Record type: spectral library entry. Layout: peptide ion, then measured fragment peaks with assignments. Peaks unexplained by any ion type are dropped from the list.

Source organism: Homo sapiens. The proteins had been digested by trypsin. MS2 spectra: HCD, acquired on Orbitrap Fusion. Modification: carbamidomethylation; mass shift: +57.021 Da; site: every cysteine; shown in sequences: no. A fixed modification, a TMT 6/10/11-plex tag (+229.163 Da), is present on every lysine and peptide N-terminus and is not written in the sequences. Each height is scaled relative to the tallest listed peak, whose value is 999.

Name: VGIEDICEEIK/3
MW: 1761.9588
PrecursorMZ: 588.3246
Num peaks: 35
102.055 63 imm(E)
133.043 163 imm(C(cam))
227.066 19 int. ED-H2O
230.170 185 intact tag
241.082 31 int. EE-H2O
243.134 16 int. IE
245.077 24 int. ED
245.183 17 y2^2+
259.092 22 int. EE
262.086 34 int. CE-CO
290.081 102 int. CE
329.238 38 b1
376.276 688 y1
386.260 62 b2
401.113 19 int. CEE-H2O
419.124 50 int. CEE
445.234 35 y5-H2O^2+
471.348 34 a3
472.338 39 y2-NH3
489.360 334 y2
499.345 141 b3
600.393 66 y3-H2O
618.403 305 y3
628.387 112 b4
725.403 20 b5-H2O
729.437 61 y4-H2O
743.414 999 b5
747.445 308 y4
828.503 42 a6
856.498 316 b6
907.478 147 y5
988.529 28 a7
1016.527 79 b7
1145.572 44 b8
1274.611 50 b9
Confidence in the match: 0.99

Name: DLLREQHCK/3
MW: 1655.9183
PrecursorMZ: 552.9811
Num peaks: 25
101.071 65 imm(Q)
110.071 224 imm(H)
230.170 431 intact tag
337.187 94 y3^2+
345.196 171 b1
364.237 46 b4^2+
376.275 294 y1
392.703 54 y4-NH3^2+
428.762 78 b5^2+
458.281 69 b2
536.307 316 y2
546.973 159 p-H2O^3+
547.305 999 p-NH3^3+
561.315 53 b7^2+
571.365 114 b3
600.329 85 y7^2+
648.360 48 y8-NH3^2+
656.871 388 y8^2+
673.365 180 y3
710.441 63 b4-NH3
784.399 70 y4-NH3
801.420 53 y4
839.484 85 b5-NH3
930.470 45 y5
967.535 81 b6-NH3
Confidence in the match: 0.99

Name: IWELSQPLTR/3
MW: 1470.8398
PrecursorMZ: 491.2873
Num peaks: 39
101.071 64 imm(Q)
102.055 58 imm(E)
158.092 21 y1-NH3
159.092 78 imm(W)
175.119 104 y1
183.113 22 int. LS-H2O
183.149 67 int. PL-CO
201.123 23 int. LS
211.144 47 int. PL
216.098 55 int. SQ
230.170 158 intact tag
243.655 154 y4^2+
259.140 52 y2-NH3
276.166 72 y2
298.679 65 y5-H2O^2+
312.191 19 int. PLT
315.259 70 a1
343.254 184 b1
372.225 21 y3-NH3
389.251 96 y3
468.293 16 y4-H2O
469.276 99 y4-NH3
486.303 999 y4
529.334 216 b2
596.351 31 y5-H2O
597.336 111 y5-NH3
614.362 105 y5
630.382 103 a3
658.377 986 b3
684.367 71 y6-NH3
701.389 217 y6
743.466 27 a4
771.460 256 b4
814.480 42 y7
830.498 21 a5
840.482 171 b5-H2O
858.492 90 b5
968.536 22 b6-H2O
986.547 19 b6
Confidence in the match: 0.99

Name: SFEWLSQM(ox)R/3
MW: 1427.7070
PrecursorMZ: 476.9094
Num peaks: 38
101.071 12 imm(Q)
102.055 50 imm(E)
112.087 10 imm(R-NH3)
120.081 40 imm(F)
158.092 20 y1-NH3
159.092 517 imm(W)
173.129 11 int. LS-CO
175.119 113 y1
201.124 16 int. LS
216.098 27 int. SQ
230.170 108 intact tag
258.156 31 y2-CH4SO
269.126 23 y4^2+
289.208 15 a1
317.202 103 b1
322.154 44 y2
386.214 82 y3-CH4SO
433.188 10 y3-NH3
436.276 77 a2
446.260 15 b2-H2O
450.213 77 y3
464.271 235 b2
473.247 691 y4-CH4SO
483.231 12 y7^2+
519.235 13 y4-H2O
520.220 15 y4-NH3
537.245 491 y4
565.319 185 a3
586.331 240 y5-CH4SO
593.313 999 b3
632.318 26 y5-H2O
650.331 214 y5
751.397 174 a4
761.384 17 b4-H2O
772.411 52 y6-CH4SO
779.393 374 b4
836.407 13 y6
892.476 10 b5
Confidence in the match: 0.99

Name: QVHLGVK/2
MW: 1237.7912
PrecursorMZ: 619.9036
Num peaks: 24
110.071 272 imm(H)
230.170 773 intact tag
237.134 54 int. VH
251.150 28 int. HL
330.234 193 a1
358.229 902 b1
376.276 524 y1
391.757 63 y5^2+
429.302 164 a2
457.297 721 b2
475.343 125 y2
532.366 999 y3
566.360 160 a3
594.357 659 b3
610.899 78 p-H2O^2+
611.391 233 p-NH3^2+
645.450 679 y4
679.448 85 a4
707.441 431 b4
764.463 213 b5
782.510 855 y5
835.534 71 a6
863.531 207 b6
881.579 525 y6
Confidence in the match: 0.99